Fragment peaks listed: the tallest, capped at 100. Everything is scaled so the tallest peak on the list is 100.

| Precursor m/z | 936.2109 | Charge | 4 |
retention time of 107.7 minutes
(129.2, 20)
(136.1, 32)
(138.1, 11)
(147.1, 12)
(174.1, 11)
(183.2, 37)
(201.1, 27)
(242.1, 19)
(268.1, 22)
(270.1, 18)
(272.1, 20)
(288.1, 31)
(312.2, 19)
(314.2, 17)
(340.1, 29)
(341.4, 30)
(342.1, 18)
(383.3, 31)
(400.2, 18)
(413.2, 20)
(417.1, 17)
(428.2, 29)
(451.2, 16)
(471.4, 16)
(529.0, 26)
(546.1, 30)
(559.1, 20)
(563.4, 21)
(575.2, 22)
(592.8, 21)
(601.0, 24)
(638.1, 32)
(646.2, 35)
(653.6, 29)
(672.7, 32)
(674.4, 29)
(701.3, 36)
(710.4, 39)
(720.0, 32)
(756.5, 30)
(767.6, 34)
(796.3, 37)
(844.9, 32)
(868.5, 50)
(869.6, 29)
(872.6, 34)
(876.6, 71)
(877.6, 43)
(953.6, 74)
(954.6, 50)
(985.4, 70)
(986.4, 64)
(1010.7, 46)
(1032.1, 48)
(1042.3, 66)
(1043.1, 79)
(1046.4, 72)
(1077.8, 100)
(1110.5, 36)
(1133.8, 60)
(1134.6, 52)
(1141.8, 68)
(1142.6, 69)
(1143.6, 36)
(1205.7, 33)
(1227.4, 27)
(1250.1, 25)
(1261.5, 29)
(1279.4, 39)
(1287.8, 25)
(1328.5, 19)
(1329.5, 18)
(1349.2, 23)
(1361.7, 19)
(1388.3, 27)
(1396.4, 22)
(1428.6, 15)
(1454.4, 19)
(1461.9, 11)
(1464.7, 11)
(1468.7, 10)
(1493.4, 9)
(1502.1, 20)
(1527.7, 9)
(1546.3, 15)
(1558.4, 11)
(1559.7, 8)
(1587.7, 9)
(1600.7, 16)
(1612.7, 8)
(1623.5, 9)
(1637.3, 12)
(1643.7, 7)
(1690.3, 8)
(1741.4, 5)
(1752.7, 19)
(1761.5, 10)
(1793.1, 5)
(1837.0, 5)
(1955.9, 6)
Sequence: GMGTVTFEQPIEAVQAISM[+15.9949]FNGQFLFDRPMHVK, probability 70%; alternatively GMGTVTFEQPIEAVQAISMFNGQFLFDRPM[+15.9949]HVK, probability 20%
Peaks accounted for, taking the likeliest candidate: 147.1 -> y1, 383.3 -> y3, 767.6 -> y6, 1142.6 -> y9, 868.5 -> y14²⁺, 985.4 -> y16²⁺, 1042.3 -> y17²⁺, 1141.8 -> y19²⁺, 1396.4 -> y24²⁺, 1361.7 -> b13, 1227.4 -> b23²⁺, 129.2 -> y1-H2O, 428.2 -> b5-H2O, 1077.8 -> y18²⁺ or b20²⁺, 1143.6 -> y9+i

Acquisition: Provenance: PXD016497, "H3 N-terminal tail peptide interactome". The sample was taken from Xenopus laevis. Recorded for this sample: material: egg extract; extract: biotinylated H3.3 N-terminal tail peptide pull-down, streptavidin beads. The protease here was trypsin. The instrument in this experiment was Orbitrap Fusion; ions were fragmented by HCD. The fragment scans are low resolution (about ±0.5 m/z).